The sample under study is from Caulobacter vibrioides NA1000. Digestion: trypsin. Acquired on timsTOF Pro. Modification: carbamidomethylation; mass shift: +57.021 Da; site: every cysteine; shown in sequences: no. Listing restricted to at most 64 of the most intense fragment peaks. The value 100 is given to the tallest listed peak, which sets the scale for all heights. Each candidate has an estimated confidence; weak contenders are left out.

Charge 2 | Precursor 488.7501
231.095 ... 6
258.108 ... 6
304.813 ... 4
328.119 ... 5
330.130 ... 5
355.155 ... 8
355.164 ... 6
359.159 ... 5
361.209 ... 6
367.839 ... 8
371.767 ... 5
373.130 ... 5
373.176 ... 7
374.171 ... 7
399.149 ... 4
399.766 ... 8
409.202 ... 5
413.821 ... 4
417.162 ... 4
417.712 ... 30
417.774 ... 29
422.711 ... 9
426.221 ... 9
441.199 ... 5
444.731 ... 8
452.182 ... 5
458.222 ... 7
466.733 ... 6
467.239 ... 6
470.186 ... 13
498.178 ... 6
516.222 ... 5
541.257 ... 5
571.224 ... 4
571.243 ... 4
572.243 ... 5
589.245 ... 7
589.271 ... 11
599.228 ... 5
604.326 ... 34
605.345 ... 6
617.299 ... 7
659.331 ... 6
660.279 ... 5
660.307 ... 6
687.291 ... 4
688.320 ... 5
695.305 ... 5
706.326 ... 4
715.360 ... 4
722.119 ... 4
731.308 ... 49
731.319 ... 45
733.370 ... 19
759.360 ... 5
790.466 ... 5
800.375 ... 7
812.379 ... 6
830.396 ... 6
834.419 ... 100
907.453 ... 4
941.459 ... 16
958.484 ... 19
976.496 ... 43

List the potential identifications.
AATEDKDVK (confidence 99%)

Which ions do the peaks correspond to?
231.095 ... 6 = ?
258.108 ... 6 = ?
304.813 ... 4 = ?
328.119 ... 5 = ?
330.130 ... 5 = ?
355.155 ... 8 = ?
355.164 ... 6 = b4-H2O
359.159 ... 5 = ?
361.209 ... 6 = y3
367.839 ... 8 = ?
371.767 ... 5 = ?
373.130 ... 5 = ?
373.176 ... 7 = b4
374.171 ... 7 = ?
399.149 ... 4 = ?
399.766 ... 8 = ?
409.202 ... 5 = y7-NH3++
413.821 ... 4 = ?
417.162 ... 4 = internal-ATED
417.712 ... 30 = y7++
417.774 ... 29 = ?
422.711 ... 9 = ?
426.221 ... 9 = ?
441.199 ... 5 = ?
444.731 ... 8 = ?
452.182 ... 5 = ?
458.222 ... 7 = internal-DKDV
466.733 ... 6 = ?
467.239 ... 6 = ?
470.186 ... 13 = b5-H2O
498.178 ... 6 = ?
516.222 ... 5 = ?
541.257 ... 5 = ?
571.224 ... 4 = ?
571.243 ... 4 = ?
572.243 ... 5 = ?
589.245 ... 7 = ?
589.271 ... 11 = ?
599.228 ... 5 = ?
604.326 ... 34 = y5
605.345 ... 6 = ?
617.299 ... 7 = ?
659.331 ... 6 = ?
660.279 ... 5 = ?
660.307 ... 6 = ?
687.291 ... 4 = ?
688.320 ... 5 = ?
695.305 ... 5 = ?
706.326 ... 4 = ?
715.360 ... 4 = y6-H2O
722.119 ... 4 = ?
731.308 ... 49 = ?
731.319 ... 45 = b7
733.370 ... 19 = y6
759.360 ... 5 = ?
790.466 ... 5 = ?
800.375 ... 7 = ?
812.379 ... 6 = b8-H2O
830.396 ... 6 = b8
834.419 ... 100 = y7
907.453 ... 4 = ?
941.459 ... 16 = ?
958.484 ... 19 = ?
976.496 ... 43 = prec

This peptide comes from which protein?
Signal peptide peptidase A (sppA, A0A0H3C8B4), residues 335 to 343.

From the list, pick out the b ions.
b4, b7 and b8.

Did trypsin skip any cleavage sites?
1 (after K6).

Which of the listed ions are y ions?
y3, y5, y6 and y7.